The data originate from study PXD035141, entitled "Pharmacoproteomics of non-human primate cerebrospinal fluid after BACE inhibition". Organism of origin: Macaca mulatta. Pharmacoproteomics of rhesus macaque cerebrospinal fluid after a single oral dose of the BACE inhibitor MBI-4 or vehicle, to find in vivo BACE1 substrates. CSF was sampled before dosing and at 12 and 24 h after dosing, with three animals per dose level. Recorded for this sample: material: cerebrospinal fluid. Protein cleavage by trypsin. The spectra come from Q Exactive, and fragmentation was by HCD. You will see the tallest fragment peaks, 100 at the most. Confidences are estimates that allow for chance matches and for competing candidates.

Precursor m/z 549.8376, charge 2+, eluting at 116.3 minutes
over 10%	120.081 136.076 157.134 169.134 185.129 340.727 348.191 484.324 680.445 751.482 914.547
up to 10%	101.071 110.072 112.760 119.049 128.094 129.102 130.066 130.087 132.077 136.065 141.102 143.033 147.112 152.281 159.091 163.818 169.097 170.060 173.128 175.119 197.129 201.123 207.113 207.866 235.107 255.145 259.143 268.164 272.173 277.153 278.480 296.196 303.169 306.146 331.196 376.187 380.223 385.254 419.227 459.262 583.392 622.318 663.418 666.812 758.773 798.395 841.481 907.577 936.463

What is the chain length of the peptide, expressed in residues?
Residue count: 10.

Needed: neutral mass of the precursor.
With 1.00728 as the proton mass, (m/z − 1.00728) × 2 = 1097.661 Da.

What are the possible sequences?
ALYAPVVLPR
Assignment confidence: near certain, 99%

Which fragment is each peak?
175.119 → y1
272.173 → y2
385.254 → y3
484.324 → y4
583.392 → y5
680.445 → y6
340.727 → y6++
751.482 → y7
914.547 → y8
185.129 → b2
348.191 → b3
419.227 → b4
255.145 → y2-NH3
663.418 → y6-NH3
157.134 → a2
141.102 → int(AP-CO)
169.097 → int(AP)
169.134 → int(PV-CO)
197.129 → int(PV)
207.113 → int(YA-CO)
235.107 → int(YA)
268.164 → int(APV)
277.153 → int(LY)
296.196 → int(PVV)
136.076 → immonium Y